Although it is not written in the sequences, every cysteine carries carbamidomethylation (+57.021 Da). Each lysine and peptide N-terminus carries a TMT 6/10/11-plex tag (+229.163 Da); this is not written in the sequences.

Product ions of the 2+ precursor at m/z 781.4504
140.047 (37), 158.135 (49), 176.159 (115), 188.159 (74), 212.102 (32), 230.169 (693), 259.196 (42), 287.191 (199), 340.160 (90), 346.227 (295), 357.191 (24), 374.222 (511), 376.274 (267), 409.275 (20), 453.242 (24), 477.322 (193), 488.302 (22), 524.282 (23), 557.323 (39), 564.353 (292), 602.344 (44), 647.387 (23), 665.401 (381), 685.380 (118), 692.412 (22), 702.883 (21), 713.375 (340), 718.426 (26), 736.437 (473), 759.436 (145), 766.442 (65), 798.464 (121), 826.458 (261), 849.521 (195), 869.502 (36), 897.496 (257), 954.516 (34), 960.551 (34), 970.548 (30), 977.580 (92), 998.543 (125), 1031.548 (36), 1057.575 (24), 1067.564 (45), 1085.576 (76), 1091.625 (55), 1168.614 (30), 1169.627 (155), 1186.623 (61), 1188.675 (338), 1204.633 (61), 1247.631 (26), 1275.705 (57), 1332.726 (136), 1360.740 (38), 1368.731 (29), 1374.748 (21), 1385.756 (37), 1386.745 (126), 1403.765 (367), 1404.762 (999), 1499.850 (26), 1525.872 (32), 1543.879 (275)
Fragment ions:
ion	m/z
y1 +K	376.274
y2 +T	477.322
y3 +S	564.353
y4 +T	665.401
y5 +A	736.437
y6 +L	849.521
y7 +Q	977.580
y8 +N	1091.625
y9 +P	1188.675
y10 +S	1275.705
b1 +G	287.191
b2 +S	374.222
b5 +PNQ	713.375
b6 +L	826.458
b7 +A	897.496
b8 +T	998.543
b9 +S	1085.576
b10 +T	1186.623
y4-H2O	647.387
y5-H2O	718.426
y7-NH3	960.551
b9-H2O	1067.564
b10-H2O	1168.614
a1	259.196
a2	346.227
a5	685.380
a6	798.464
a7	869.502
a8	970.548
a9	1057.575
int(PN)	212.102
int(PNQ)	340.160
int(PNQL)	453.242
int(PNQLA)	524.282
whole tag	230.169
Suggested sequence: GSPNQLATSTK
Estimated probability: 99%
Close rivals: n/a
Formula: C61[13C]8H118N16[15N]2O22 | Calculated mass: 1560.8877 Da | Mass error: -0.9 ppm | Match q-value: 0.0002 | Protein: Talin (NEMVEDRAFT_v1g159935, A7RL15) | Neutral mass: 1560.886 Da | Order taken from the database: none

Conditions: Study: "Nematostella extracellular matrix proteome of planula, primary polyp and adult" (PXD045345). The material is from Nematostella vectensis. Recorded for this sample: material: decellularized mesoglea (extracellular matrix). Digestion: trypsin. Recorded on Q Exactive.